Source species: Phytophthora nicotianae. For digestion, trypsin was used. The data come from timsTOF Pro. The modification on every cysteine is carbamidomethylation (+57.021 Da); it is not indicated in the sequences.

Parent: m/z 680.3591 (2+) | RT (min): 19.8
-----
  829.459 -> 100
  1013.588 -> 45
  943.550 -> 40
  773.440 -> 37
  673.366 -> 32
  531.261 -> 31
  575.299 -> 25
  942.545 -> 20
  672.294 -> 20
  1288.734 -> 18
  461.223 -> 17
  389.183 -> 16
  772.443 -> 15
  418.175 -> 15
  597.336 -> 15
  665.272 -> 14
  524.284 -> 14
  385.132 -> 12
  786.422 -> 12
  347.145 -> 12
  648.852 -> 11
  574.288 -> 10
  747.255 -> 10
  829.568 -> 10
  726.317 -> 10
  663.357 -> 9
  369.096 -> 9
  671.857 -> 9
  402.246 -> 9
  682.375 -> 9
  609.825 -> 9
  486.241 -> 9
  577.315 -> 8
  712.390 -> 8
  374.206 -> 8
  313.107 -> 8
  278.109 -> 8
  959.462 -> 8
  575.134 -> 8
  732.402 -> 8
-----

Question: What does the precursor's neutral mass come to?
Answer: 1358.704 Da, which is the difference m/z − 1.00728 multiplied by 2.

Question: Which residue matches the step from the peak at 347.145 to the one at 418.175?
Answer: The observed gap, 71.030, agrees with the residue mass of alanine (A), 71.037.

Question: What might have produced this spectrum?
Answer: AAGM(ox)AIGVVGDAGVR, probability 99%

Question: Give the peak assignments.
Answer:
b4: 347.145
y4: 402.246
b5: 418.175
b7-64: 524.284
b6: 531.261
y6: 574.288
p-17(2+): 671.857
y7: 673.366
y8: 772.443
b9: 786.422
y9: 829.459
y10: 942.545
y11: 1013.588

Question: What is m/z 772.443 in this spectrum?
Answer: The peak at m/z 772.443 is y8: the last 8 residues (VVGDAGVR), charge 1+.

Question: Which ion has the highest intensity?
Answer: m/z 829.459 is assigned as y9, that is, the last 9 residues (GVVGDAGVR), charge 1+.

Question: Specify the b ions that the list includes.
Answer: b4, b5, b6 and b9.